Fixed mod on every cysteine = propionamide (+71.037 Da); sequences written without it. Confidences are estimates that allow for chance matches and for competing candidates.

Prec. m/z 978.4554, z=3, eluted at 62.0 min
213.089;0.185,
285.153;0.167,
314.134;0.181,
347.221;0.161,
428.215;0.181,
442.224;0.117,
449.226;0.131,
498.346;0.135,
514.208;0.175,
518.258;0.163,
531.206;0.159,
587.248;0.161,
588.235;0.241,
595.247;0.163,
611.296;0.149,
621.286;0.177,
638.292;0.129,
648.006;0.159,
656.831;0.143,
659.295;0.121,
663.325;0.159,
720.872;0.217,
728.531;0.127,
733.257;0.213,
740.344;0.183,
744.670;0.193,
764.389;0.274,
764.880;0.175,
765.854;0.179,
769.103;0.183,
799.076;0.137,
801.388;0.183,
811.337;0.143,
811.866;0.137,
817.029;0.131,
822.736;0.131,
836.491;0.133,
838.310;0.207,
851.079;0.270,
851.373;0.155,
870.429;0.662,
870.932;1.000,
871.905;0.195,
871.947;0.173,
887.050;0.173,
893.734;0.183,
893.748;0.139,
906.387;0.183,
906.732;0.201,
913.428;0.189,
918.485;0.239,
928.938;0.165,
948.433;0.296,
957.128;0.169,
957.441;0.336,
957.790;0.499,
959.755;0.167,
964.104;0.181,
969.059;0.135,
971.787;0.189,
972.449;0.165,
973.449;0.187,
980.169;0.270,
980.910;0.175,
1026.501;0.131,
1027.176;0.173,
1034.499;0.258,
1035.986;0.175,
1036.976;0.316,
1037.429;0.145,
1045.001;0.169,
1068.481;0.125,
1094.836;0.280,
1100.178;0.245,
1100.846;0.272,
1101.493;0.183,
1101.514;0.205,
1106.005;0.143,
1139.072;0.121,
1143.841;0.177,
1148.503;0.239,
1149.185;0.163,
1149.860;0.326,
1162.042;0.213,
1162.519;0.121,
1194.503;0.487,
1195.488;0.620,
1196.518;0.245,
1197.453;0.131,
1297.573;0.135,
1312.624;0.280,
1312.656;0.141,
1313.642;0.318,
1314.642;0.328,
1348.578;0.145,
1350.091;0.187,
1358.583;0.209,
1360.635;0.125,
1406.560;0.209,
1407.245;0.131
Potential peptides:
#1 [+27.9949]-LEEMGFKDTDPDSKPFSLQETYEAK	less likely
Measured neutral mass: 2932.344 Da
Peak identities: y15 2+ isotope at 870.932; y15 2+ at 870.429; b10 at 1194.503; y13 2+ at 764.389; b5 at 588.235; y12 2+ at 720.872; b20 2+ at 1162.042; b23 2+ at 1358.583; b12 at 1406.560; b23-NH3 2+ at 1350.091; y6 at 740.344; y18 2+ at 1035.986; p-H2O 3+ at 972.449; b4 at 531.206; y7-NH3 at 851.373; y5 at 611.296; y11 2+ at 656.831; y11 at 1312.656

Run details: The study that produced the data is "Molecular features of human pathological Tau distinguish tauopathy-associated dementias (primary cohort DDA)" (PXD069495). The specimen is from Homo sapiens. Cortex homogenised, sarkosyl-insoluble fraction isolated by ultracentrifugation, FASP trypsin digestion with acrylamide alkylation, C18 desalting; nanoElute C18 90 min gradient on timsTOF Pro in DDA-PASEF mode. Sample conditions: material: cerebral cortex; clinical group: chronic traumatic encephalopathy; extract: sarkosyl-insoluble fraction. The digestion used trypsin. The spectra were recorded on timsTOF Pro.